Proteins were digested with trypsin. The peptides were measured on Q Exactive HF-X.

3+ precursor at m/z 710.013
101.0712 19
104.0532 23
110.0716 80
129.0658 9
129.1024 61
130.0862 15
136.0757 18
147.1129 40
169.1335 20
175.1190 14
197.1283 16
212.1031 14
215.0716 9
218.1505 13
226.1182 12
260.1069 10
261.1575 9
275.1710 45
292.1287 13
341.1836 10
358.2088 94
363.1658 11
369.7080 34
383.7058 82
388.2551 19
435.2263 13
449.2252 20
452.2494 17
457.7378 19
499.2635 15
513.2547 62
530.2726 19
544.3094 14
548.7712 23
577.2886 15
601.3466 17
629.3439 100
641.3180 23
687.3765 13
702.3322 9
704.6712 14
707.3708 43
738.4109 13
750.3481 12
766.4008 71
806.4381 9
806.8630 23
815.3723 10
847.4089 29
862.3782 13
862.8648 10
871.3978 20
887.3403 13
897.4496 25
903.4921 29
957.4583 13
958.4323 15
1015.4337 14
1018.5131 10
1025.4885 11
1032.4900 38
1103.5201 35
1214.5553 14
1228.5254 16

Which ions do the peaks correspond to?
Imm-Q 101.0712
Imm-M 104.0532
Imm-H 110.0716
int. AG 129.0658
y1-18 129.1024
y1-17 130.0862
y1 147.1129
y2 218.1505
int. MQ 260.1069
y3 275.1710
b6(2+) 383.7058
y4 388.2551
b7(2+) 449.2252
b8(2+) 513.2547
b4 530.2726
b9(2+) 548.7712
b10(2+) 577.2886
a5 601.3466
b5 629.3439
b11(2+) 641.3180
y7 687.3765
a6 738.4109
y14(2+) 750.3481
b6 766.4008
b14(2+) 806.8630
y8 847.4089
b15-17(2+) 862.3782
b7 897.4496
y9-17 958.4323
b8 1025.4885
y10 1032.4900
y11 1103.5201
y12-17 1214.5553

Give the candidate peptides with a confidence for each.
MREIVHMQAGQC[Carbamidomethyl]GNQIGAK
Probability correct: 99%

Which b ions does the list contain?
b4, b5, b6, b7, b8, b9, b10, b11 and b14.

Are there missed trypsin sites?
Missed cleavages: 1; C-terminal to R2.

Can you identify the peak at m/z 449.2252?
That peak, m/z 449.2252, is b7(2+): the first 7 residues (MREIVHM), charge 2+.